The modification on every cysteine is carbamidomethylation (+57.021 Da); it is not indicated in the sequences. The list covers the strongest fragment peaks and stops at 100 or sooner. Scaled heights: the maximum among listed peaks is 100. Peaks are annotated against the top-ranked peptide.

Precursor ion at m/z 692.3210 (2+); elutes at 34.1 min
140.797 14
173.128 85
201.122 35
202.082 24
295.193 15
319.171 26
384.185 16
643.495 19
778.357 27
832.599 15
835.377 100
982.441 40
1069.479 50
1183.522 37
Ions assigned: 173.128 (a2), 201.122 (b2), 202.082 (NS internal), 319.171 (y3), 384.185 (b4-H2O), 778.357 (y7), 835.377 (y8), 982.441 (y9), 1069.479 (y10), 1183.522 (y11)
First choice: SLNSFGGCLEGSR (confidence 99%)
PTMs: only the fixed ones
Theoretical neutral mass: 1382.6249 Da
Mass error: +1.9 ppm
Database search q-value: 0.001
From protein: Keratin, type II cytoskeletal 78 (KRT78, Q8N1N4)
Protein's organism: Homo sapiens
Neutral mass: 1382.627 Da
Order taken from the database: S1-L2, G7-E10, G11-R13

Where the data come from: The analysed material came from Homo sapiens. Immunoprecipitated proteins from gel bands, reduced, alkylated, in-gel trypsin digestion; nanoLC C18 73-min gradient; Orbitrap Exploris 480 with FAIMS (CV -45/-65), data-dependent acquisition. The sample: extract: immunoprecipitate, in-gel tryptic digest. Digestion was done with trypsin. Precursors were fragmented using HCD; instrument: Orbitrap Exploris 480.